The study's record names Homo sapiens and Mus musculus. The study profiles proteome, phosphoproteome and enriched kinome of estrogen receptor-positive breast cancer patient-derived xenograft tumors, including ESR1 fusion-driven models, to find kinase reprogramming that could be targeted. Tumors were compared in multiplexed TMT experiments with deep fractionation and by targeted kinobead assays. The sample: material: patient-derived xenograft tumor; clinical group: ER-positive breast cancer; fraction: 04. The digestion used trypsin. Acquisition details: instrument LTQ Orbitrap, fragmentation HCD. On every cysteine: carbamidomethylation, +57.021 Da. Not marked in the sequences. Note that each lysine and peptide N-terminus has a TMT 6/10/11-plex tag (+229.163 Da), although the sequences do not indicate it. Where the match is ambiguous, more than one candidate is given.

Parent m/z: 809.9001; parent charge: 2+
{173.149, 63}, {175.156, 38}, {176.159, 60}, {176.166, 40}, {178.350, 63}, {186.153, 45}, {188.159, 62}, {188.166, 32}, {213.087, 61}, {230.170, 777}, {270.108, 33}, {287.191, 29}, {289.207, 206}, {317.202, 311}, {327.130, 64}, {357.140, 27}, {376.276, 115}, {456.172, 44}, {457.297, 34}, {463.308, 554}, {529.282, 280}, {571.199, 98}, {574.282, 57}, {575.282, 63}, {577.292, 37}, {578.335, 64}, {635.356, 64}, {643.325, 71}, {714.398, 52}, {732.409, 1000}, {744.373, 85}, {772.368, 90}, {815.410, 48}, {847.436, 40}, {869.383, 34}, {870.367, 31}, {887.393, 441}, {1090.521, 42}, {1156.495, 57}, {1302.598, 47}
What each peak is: int PD = 213.087, tag ion = 230.170, int DPG = 270.108, a1 = 289.207, b1 = 317.202, int PDN = 327.130, int PGDS = 357.140, y1 = 376.276, int PDNE = 456.172, y2 = 463.308, b3 = 529.282, int PDNED = 571.199, y3 = 578.335, y4 = 635.356, b4 = 643.325, y5-18 = 714.398, y5 = 732.409, a5 = 744.373, b5 = 772.368, y6 = 847.436, b6-18 = 869.383, b6-17 = 870.367, b6 = 887.393, y8 = 1090.521, b9 = 1156.495, y10 = 1302.598
Candidate sequences:
1. SPDNEDPGDSK, 99%
Monoisotopic mass: 1617.7888 Da
Backbone bonds with an ion: 9 of 10
Taxon: Mus musculus
Measured neutral mass: 1617.786 Da